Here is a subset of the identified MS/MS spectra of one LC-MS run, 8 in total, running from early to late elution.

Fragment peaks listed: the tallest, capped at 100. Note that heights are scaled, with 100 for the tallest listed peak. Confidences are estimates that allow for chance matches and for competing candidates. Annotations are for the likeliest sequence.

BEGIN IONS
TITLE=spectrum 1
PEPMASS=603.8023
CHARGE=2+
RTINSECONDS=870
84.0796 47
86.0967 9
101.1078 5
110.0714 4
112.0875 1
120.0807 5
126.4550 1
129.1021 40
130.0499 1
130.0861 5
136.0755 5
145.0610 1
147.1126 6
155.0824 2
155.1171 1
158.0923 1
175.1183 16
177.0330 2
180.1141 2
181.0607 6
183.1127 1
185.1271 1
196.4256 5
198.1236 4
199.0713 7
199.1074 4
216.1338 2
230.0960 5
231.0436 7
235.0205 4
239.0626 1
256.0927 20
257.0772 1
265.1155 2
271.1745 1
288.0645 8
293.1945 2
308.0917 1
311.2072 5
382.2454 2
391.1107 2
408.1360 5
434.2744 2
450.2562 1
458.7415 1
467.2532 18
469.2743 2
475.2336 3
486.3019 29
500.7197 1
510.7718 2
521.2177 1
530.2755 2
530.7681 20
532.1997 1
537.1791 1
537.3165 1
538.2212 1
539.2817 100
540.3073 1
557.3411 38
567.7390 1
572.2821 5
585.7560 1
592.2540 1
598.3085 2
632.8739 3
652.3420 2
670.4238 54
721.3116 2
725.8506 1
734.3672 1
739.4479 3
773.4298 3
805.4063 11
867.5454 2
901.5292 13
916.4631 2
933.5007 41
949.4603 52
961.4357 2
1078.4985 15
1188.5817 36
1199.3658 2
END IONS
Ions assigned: 175.1183 = y1, 486.3019 = y4, 557.3411 = y5, 670.4238 = y6, 1078.4985 = y7, 537.1791 = b2, 158.0923 = y1-NH3, 271.1745 = y2-NH3, 469.2743 = y4-NH3, 540.3073 = y5-NH3, 101.1078 = a1, 84.0796 = imm. K-NH3, 86.0967 = imm. L/I, 112.0875 = imm. R-NH3
Match: KC[+305.0682]IAPTLR, probability 90%
Chemical formula: C49H87N15O16S2 | Residues the ladder does not order: P5-L7

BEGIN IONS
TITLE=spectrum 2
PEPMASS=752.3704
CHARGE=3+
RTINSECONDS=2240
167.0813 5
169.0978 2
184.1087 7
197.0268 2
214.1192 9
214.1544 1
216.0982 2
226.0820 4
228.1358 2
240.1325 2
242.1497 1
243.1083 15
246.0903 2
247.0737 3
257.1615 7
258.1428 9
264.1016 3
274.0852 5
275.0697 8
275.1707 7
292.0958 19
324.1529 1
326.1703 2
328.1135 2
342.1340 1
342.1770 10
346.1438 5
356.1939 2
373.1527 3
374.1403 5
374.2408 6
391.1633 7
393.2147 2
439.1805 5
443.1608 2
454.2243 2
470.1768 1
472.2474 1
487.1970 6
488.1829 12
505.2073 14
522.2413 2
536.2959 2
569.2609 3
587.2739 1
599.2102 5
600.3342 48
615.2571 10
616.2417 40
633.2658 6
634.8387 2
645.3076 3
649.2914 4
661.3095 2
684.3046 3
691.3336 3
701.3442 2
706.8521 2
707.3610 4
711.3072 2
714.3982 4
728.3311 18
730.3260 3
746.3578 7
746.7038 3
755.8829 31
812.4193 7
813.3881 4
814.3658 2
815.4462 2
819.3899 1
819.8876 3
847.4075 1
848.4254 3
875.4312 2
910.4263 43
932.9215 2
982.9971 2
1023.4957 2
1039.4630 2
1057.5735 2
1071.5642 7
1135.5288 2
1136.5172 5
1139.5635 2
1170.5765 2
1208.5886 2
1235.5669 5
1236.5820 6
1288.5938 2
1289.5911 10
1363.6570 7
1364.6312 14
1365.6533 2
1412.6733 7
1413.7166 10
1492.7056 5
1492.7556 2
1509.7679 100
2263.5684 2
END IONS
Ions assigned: 275.1707 = y2, 374.2408 = y3, 600.3342 = y5, 1071.5642 = y9, 536.2959 = y9^2+, 706.8521 = y12^2+, 1509.7679 = y13, 292.0958 = b2, 391.1633 = b3, 505.2073 = b4, 633.2658 = b5, 746.3578 = b6, 257.1615 = y2-H2O, 258.1428 = y2-NH3, 1492.7056 = y13-NH3, 274.0852 = b2-H2O, 275.0697 = b2-NH3, 373.1527 = b3-H2O, 374.1403 = b3-NH3, 487.1970 = b4-H2O, 488.1829 = b4-NH3, 615.2571 = b5-H2O, 616.2417 = b5-NH3, 728.3311 = b6-H2O, 819.3899 = b14-H2O^2+, 819.8876 = b14-NH3^2+, 932.9215 = b16-NH3^2+, 264.1016 = a2, 746.7038 = precursor-NH3^3+, 214.1192 = internal VN, 214.1544 = internal QI-CO, 228.1358 = internal VQ, 242.1497 = internal QI, 243.1083 = internal NQ, 324.1529 = internal PPE, 326.1703 = internal PEV, 342.1770 = internal VNQ, 356.1939 = internal NQI, 439.1805 = internal PPED, 472.2474 = internal DLSR
Match: QM[+31.9898]VNQIPPEDLSRDPEVQK, probability 90%
Chemical formula: C94H155N27O35S | From protein: Serine aminopeptidase S33 domain-containing protein (SMACR_06635, A0A8S8ZP31) | Residues: 172-190 | Residues the ladder does not order: Q1-M2, P8-D10, L11-D14, P15-E16, Q18-K19

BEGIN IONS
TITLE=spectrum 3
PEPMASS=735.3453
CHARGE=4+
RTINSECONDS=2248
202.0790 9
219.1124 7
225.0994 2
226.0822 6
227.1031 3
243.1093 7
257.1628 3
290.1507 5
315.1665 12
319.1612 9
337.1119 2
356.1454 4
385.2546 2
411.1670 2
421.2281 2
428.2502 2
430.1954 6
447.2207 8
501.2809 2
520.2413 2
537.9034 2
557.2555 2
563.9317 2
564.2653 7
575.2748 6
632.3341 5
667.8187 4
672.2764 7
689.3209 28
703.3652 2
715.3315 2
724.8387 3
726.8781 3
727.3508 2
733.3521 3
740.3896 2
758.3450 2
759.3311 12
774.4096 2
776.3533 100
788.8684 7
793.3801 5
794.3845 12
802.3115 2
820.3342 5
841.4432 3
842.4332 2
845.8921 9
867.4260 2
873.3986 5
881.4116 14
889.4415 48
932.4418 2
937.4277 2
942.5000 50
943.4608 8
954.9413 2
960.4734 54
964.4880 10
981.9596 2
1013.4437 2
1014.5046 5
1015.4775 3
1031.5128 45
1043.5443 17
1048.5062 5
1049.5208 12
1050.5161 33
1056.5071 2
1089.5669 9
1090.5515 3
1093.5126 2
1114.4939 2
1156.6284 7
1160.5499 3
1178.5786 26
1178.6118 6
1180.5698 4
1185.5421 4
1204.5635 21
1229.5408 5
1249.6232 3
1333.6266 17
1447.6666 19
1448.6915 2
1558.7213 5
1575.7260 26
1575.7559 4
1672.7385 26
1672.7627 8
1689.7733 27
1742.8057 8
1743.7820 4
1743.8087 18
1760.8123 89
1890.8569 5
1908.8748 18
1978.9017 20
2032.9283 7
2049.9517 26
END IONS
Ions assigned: 319.1612 = y3, 447.2207 = y4, 575.2748 = y5, 689.3209 = y6, 776.3533 = y7, 889.4415 = y8, 960.4734 = y9, 1031.5128 = y10, 1178.5786 = y11, 1249.6232 = y12, 257.1628 = b3, 385.2546 = b4, 740.3896 = b7, 841.4432 = b8, 421.2281 = b8^2+, 942.5000 = b9, 1089.5669 = b10, 1333.6266 = b12, 1447.6666 = b13, 1575.7260 = b14, 1689.7733 = b15, 563.9317 = b15^3+, 1760.8123 = b16, 1978.9017 = b18, 2049.9517 = b19, 430.1954 = y4-NH3, 758.3450 = y7-H2O, 759.3311 = y7-NH3, 943.4608 = y9-NH3, 794.3845 = y15-H2O^2+, 715.3315 = b13-H2O^2+, 1558.7213 = b14-NH3, 1672.7385 = b15-NH3, 1742.8057 = b16-H2O, 1743.7820 = b16-NH3, 1890.8569 = b17-NH3, 2032.9283 = b19-NH3, 219.1124 = internal AF, 227.1031 = internal PE, 243.1093 = internal NQ, 290.1507 = internal AFA, 315.1665 = internal ISN, 356.1454 = internal PEE
Match: AGKKPEETTFDENQNAFAAISNQQGDK, probability 90%
Chemical formula: C124H192N36O47 | From protein: Fucose-specific lectin (SMACR_08704, A0A8S8ZP26) | Residues: 101-127 | Termini: one end was not made by the enzyme | Residues the ladder does not order: A1-K3, P5-E7, D11-E12, G25-K27

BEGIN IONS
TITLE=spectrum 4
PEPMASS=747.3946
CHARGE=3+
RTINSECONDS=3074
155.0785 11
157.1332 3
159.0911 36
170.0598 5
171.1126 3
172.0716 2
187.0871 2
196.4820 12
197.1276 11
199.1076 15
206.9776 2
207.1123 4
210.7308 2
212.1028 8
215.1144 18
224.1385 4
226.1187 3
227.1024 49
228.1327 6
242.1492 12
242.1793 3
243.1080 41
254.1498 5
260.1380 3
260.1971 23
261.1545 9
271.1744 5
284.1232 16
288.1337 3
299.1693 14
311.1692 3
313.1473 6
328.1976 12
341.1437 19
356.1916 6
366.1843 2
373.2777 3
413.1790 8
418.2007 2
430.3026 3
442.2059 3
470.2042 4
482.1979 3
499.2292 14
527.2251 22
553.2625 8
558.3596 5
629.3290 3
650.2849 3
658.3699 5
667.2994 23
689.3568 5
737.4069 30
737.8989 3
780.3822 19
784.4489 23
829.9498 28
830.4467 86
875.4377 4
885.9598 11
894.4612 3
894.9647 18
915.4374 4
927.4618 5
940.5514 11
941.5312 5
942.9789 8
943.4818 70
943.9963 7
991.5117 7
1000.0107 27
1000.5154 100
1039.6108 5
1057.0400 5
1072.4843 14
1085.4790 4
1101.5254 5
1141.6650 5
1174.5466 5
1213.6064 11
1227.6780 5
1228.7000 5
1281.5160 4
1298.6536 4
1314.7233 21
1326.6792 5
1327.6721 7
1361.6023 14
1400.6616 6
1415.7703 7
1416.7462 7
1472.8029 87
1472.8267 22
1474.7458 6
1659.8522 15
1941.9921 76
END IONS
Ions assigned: 260.1971 = y2, 373.2777 = y3, 430.3026 = y4, 558.3596 = y5, 784.4489 = y7, 940.5514 = y8, 1039.6108 = y9, 1227.6780 = y11, 1314.7233 = y12, 1415.7703 = y13, 1472.8029 = y14, 829.9498 = y15^2+, 894.4612 = y16^2+, 942.9789 = y17^2+, 1941.9921 = y18, 1000.0107 = y19^2+, 242.1492 = b3, 299.1693 = b4, 356.1916 = b5, 271.1744 = y5-NH3^2+, 885.9598 = y16-NH3^2+, 991.5117 = y19-NH3^2+, 224.1385 = b3-H2O, 328.1976 = a5, 212.1028 = internal GGP, 228.1327 = internal IGG, 284.1232 = internal GPE, 341.1437 = internal GGPE, 413.1790 = internal PEW, 470.2042 = internal GPEW, 159.0911 = imm. W
Match: GAIGGPEWGTSSTVRPEQGLLK, probability 99%
Chemical formula: C98H158N28O32 | From protein: 3-isopropylmalate dehydrogenase (LEU1, Q6TWC4) | Residues: 75-96 | Termini: one end was not made by the enzyme | Residues the ladder does not order: G1-I3, S12-T13, P16-E17, L21-K22

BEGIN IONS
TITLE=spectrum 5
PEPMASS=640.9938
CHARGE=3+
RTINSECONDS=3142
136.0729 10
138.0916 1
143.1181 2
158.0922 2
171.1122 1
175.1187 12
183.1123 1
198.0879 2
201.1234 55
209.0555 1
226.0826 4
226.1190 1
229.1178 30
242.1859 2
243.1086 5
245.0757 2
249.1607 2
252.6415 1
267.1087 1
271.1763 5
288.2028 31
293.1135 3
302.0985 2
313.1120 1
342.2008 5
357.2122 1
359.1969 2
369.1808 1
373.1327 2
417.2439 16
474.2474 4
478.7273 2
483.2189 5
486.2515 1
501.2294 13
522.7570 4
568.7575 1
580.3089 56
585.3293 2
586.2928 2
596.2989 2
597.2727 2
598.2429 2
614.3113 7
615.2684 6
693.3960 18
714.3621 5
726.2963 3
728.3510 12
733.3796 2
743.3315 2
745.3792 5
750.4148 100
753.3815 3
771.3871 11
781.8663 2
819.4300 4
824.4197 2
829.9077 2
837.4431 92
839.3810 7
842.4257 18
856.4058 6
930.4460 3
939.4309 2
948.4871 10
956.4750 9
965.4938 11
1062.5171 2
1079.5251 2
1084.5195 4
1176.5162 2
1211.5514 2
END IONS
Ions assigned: 175.1187 = y1, 288.2028 = y2, 417.2439 = y3, 580.3089 = y4, 693.3960 = y5, 750.4148 = y6, 837.4431 = y7, 965.4938 = y8, 229.1178 = b2, 342.2008 = b3, 585.3293 = b5, 714.3621 = b6, 771.3871 = b7, 842.4257 = b8, 956.4750 = b9, 1084.5195 = b10, 586.2928 = b11^2+, 158.0922 = y1-NH3, 271.1763 = y2-NH3, 733.3796 = y6-NH3, 819.4300 = y7-H2O, 948.4871 = y8-NH3, 474.2474 = y8-H2O^2+, 1062.5171 = y9-NH3, 781.8663 = y14-NH3^2+, 753.3815 = b7-H2O, 824.4197 = b8-H2O, 939.4309 = b9-NH3, 1211.5514 = b12-NH3, 201.1234 = a2, 143.1181 = internal GL-CO, 171.1122 = internal GL, 242.1859 = internal LK, 243.1086 = internal NQ, 245.0757 = internal DE, 293.1135 = internal YE, 302.0985 = internal DEG, 357.2122 = internal LKD, 373.1327 = internal DEGA, 486.2515 = internal LKDE, 136.0729 = imm. Y
Match: DLLKDEGANQSGLYELR, probability 99%
Chemical formula: C82H133N23O30 | From protein: Ubiquitin carboxyl-terminal hydrolase (SMACR_06800, A0A8S8ZPZ3) | Residues: 449-465 | Termini: one end was not made by the enzyme | Residues the ladder does not order: D1-L2, K4-D5

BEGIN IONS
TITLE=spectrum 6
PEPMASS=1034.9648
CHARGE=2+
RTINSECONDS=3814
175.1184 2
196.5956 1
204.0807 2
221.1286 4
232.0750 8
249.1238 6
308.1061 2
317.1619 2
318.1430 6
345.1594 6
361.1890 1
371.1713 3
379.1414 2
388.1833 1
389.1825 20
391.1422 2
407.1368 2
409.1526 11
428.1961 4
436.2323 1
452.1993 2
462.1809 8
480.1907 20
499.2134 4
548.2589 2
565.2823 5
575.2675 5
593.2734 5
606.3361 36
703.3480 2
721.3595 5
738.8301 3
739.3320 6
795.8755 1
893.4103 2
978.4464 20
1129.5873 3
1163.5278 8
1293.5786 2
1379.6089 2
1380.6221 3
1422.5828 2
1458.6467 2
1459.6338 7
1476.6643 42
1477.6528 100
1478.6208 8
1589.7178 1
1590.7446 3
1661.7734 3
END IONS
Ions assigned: 175.1184 = y1, 436.2323 = y3, 606.3361 = y5, 721.3595 = y6, 978.4464 = y8, 1163.5278 = y10, 1379.6089 = y12, 1476.6643 = y13, 738.8301 = y13^2+, 1589.7178 = y14, 249.1238 = b2, 409.1526 = b3, 480.1907 = b4, 593.2734 = b5, 1458.6467 = y13-H2O, 1459.6338 = y13-NH3, 391.1422 = b3-H2O, 462.1809 = b4-H2O, 575.2675 = b5-H2O, 221.1286 = a2, 452.1993 = a4, 565.2823 = a5, 204.0807 = internal C[+57.0215]A-CO, 232.0750 = internal C[+57.0215]A, 308.1061 = internal FC[+57.0215], 345.1594 = internal C[+57.0215]AI, 379.1414 = internal FC[+57.0215]A, 499.2134 = internal PSEGQ
Match: TFC[+57.0215]AIPSEGQPC[+57.0215]N[+0.9840]GLFNR, probability 99%
Chemical formula: C88H133N25O29S2 | From protein: DUF676 domain-containing protein (SMACR_07853, A0A8S8ZFI6) | Residues: 337-354 | Residues the ladder does not order: T1-F2, S7-E8, G9-Q10, P11-C12, G14-L15, F16-N17

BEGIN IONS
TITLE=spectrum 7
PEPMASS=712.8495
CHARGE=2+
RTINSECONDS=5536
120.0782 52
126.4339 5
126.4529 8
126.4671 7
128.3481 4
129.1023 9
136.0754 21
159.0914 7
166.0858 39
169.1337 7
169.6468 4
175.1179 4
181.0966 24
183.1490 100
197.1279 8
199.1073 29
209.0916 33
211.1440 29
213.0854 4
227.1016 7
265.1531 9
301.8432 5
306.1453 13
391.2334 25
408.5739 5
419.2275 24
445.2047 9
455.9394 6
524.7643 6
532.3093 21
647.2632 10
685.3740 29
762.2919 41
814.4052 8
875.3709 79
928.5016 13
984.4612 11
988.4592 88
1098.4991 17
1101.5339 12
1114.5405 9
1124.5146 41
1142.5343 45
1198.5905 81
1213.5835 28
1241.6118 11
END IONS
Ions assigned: 166.0858 = y1, 265.1531 = y2, 647.2632 = y6, 762.2919 = y7, 875.3709 = y8, 988.4592 = y9, 1101.5339 = y10, 1198.5905 = y11, 227.1016 = b2, 209.0916 = b2-H2O, 306.1453 = b3-H2O, 419.2275 = b4-H2O, 532.3093 = b5-H2O, 984.4612 = b9-H2O, 1142.5343 = b11-H2O, 199.1073 = a2, 183.1490 = internal PI-CO, 211.1440 = internal PI, 120.0782 = imm. F
Match: EPPILIDSDGTVF and a sodium ion in place of a proton (+21.982 Da), position not fixed by the fragments, probability 90%
From protein: Uncharacterized protein (SMACR_03939, A0A8S9A350) | Residues: 530-542

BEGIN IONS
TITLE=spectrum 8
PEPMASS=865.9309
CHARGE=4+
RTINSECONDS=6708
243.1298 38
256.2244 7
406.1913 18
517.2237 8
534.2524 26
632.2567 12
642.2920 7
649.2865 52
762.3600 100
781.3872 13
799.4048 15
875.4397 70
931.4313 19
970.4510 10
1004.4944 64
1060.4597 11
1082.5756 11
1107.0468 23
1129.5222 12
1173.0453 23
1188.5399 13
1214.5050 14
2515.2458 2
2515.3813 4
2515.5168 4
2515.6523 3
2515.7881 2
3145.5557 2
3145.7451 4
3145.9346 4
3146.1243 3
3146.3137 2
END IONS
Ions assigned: 406.1913 = y4, 534.2524 = y5, 649.2865 = y6, 762.3600 = y7, 875.4397 = y8, 1004.4944 = y9, 931.4313 = b9, 1060.4597 = b10, 1188.5399 = b11, 1107.0468 = b22^2+, 517.2237 = y5-NH3, 632.2567 = y6-NH3
Match: STKLDDEAAEQLLGGAIKDADAMLEIIDQGN[+0.9840]SK, probability 85%
Chemical formula: C145H242N38O57S | From protein: 3'(2'),5'-bisphosphate nucleotidase (SMACR_00652, A0A8S8ZY43) | Residues: 170-202 | Residues the ladder does not order: S1-A9, L12-A22, M23-L24, G30-K33

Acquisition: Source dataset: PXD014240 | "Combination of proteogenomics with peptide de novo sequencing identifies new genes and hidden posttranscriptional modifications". Species sampled: Sordaria macrospora. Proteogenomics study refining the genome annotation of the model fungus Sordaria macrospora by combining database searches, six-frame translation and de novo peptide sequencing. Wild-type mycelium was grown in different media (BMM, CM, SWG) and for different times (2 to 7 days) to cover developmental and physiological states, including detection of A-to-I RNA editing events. Conditions of this sample: strain: R19027 (wild type); genotype: wild type; genome: PRJNA391581; material: mycelium; time: 7 days; medium: BMM liquid medium; method: trypsin digestion, pH 8. The proteins underwent trypsin digestion.